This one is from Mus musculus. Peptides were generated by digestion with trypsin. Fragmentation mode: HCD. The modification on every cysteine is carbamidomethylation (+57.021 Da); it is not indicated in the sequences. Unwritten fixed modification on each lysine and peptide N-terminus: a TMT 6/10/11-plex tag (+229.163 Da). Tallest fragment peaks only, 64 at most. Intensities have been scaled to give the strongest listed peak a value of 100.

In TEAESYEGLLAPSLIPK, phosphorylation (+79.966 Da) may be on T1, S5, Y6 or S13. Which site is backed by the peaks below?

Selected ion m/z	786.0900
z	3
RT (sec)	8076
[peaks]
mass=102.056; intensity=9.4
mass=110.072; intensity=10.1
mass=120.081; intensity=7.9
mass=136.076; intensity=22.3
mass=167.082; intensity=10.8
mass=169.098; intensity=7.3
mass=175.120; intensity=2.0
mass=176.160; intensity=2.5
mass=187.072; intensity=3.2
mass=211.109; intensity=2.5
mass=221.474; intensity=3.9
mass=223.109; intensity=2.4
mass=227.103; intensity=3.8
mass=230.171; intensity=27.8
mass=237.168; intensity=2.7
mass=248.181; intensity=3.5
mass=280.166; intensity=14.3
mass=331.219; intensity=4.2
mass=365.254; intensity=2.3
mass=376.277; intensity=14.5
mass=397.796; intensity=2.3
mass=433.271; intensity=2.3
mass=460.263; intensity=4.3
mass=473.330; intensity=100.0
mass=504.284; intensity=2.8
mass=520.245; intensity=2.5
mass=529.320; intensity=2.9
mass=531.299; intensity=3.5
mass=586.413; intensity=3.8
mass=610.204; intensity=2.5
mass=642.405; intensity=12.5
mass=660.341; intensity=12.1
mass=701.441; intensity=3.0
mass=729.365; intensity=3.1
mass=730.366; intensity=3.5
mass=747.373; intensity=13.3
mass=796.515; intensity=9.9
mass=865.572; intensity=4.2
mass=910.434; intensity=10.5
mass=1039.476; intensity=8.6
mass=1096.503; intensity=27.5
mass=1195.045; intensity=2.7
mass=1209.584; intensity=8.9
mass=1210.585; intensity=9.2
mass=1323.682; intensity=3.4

Modification at S13 explains b6 at 910.434, b8 at 1096.503 and b9 at 1209.584; modification at Y6 does not. The ions b5 at 747.373, b6 at 910.434 and b8 at 1096.503 fit S13 and not S5. The assignment to S13 agrees with b4 at 660.341, b5 at 747.373 and b8 at 1096.503, while the assignment to T1 does not. S13 is the site: TEAESYEGLLAPS[+79.9663]LIPK.

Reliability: 99%
Fragment matches:
mz,ion
102.056,immonium E
136.076,immonium Y
169.098,internal-AP
187.072,internal-EG
230.171,cleaved tag
237.168,y2(2+)
331.219,b1
376.277,y1
460.263,b2
473.330,y2
531.299,b3
586.413,y3
660.341,b4
729.365,b5-H2O
747.373,b5
865.572,y6-H3PO4
910.434,b6
1039.476,b7
1096.503,b8
1209.584,b9
1210.585,b9 13C